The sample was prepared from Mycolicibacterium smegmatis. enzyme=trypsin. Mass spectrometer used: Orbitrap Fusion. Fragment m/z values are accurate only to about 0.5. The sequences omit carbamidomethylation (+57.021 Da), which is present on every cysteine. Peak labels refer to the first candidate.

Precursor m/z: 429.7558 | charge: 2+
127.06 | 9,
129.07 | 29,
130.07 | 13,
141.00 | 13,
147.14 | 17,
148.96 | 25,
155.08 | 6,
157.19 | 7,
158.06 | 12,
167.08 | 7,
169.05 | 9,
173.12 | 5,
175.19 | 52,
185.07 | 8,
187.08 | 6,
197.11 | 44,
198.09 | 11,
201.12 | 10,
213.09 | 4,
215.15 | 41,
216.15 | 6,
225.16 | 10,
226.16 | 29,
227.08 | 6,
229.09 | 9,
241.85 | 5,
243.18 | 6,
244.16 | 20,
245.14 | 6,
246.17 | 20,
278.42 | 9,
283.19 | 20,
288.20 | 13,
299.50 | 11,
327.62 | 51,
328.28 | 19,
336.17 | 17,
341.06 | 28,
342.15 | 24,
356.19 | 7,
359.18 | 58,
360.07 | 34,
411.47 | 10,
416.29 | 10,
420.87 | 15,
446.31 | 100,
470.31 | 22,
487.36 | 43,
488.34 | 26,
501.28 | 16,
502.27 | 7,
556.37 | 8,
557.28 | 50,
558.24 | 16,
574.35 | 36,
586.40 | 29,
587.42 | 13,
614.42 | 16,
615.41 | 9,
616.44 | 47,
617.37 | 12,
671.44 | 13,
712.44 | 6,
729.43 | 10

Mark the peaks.
  147.14 y1 +K
  416.29 y3 +LR
  487.36 y4 +A
  244.16 y4^2
  616.44 y5 +E
  729.43 y6 +L
  243.18 b2 +EL
  556.37 b5 +EAL
  129.07 y1-H2O
  470.31 y4-NH3
  225.16 b2-H2O
  215.15 a2
  420.87 precursor-H2O^2
  617.37 y5 M+1

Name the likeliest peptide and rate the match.
ELEALRK
Assignment confidence: confident
Other candidates: none in contention